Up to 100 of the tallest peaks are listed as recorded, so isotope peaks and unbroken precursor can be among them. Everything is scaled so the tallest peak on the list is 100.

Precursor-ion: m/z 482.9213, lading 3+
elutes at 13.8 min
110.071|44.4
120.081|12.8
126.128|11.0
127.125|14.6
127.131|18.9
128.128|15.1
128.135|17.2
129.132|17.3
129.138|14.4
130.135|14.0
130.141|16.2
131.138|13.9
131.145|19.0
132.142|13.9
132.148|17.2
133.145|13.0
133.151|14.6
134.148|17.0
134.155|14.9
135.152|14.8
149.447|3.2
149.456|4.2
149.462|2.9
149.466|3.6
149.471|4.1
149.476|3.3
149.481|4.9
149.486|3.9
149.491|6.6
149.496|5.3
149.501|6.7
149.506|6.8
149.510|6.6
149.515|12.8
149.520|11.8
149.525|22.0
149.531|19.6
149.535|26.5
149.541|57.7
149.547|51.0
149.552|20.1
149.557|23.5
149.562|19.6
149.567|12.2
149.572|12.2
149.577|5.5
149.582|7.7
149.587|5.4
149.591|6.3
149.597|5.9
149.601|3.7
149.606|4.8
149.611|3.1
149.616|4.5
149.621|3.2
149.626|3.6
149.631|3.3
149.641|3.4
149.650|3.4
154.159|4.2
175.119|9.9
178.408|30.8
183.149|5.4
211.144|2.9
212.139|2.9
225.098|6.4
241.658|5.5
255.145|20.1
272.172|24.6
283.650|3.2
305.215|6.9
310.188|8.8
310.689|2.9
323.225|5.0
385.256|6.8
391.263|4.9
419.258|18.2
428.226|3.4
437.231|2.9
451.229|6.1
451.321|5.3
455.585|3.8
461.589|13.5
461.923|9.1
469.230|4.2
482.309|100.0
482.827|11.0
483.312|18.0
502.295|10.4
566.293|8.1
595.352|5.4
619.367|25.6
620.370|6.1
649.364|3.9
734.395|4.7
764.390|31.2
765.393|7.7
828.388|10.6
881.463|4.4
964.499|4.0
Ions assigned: 175.119 (y1+ +R), 272.172 (y2+ +P), 385.256 (y3+ +I), 241.658 (y4++ +P), 619.367 (y5+ +H), 310.188 (y5++), 734.395 (y6+ +D), 881.463 (y7+ +F), 419.258 (b1+ +[TMTpro]-N), 566.293 (b2+ +M[Oxidation]), 828.388 (b4+ +FD), 255.145 (y2-NH3+), 964.499 (y8-CH4SO+), 502.295 (b2-CH4SO+), 649.364 (b3-CH4SO+), 764.390 (b4-CH4SO+), 391.263 (a1+), 461.589 (precursor-CH4SO+++), 110.071 (imm. H), 120.081 (imm. F), 305.215 (intact tag), 126.128 (tag reporter), 127.125 (tag reporter), 127.131 (tag reporter), 128.128 (tag reporter), 128.135 (tag reporter), 129.132 (tag reporter), 129.138 (tag reporter), 130.135 (tag reporter), 130.141 (tag reporter), 131.138 (tag reporter), 131.145 (tag reporter), 132.142 (tag reporter), 132.148 (tag reporter), 133.145 (tag reporter), 133.151 (tag reporter), 134.148 (tag reporter), 134.155 (tag reporter), 135.152 (tag reporter), 310.689 (y5++ iso1), 461.923 (precursor-CH4SO+++ iso1), 620.370 (y5+ iso1), 765.393 (b4-CH4SO+ iso1)
ID: [TMTpro]-NM[Oxidation]FDHPIPR
Estimated confidence: 0.99
Next best: none close
PTMs: a TMTpro tag on the N-terminus and oxidation on M2
Molecular formula: C58[13C]7H100N16[15N]2O17S
Theoretical neutral mass: 1445.7410 Da
Mass error: +0.7 ppm
Matched intensity: 48%
Cleavages seen: 8 of 8
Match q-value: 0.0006
Protein match: Ubiquitin recognition factor in ER-associated degradation protein 1 (UFD1, Q92890)
Protein positions: 5-13
Organism: Homo sapiens
Specificity: one end was not made by the enzyme
Stretches of unproven order: none

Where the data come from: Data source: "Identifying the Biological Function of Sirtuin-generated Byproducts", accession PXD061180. This sample is of Homo sapiens origin. Sample details: strain: HCT116; material: cell lysate; extract: soluble fraction after 48-58 °C heat gradient; multiplexed treatments: water control, O-acetyl-ADP-ribose, ADP-ribose, nicotinamide, NAD, AMP (1 mM each). The proteins were cleaved with trypsin. The mass spectrometer used was Orbitrap Fusion Lumos, with HCD as the fragmentation method.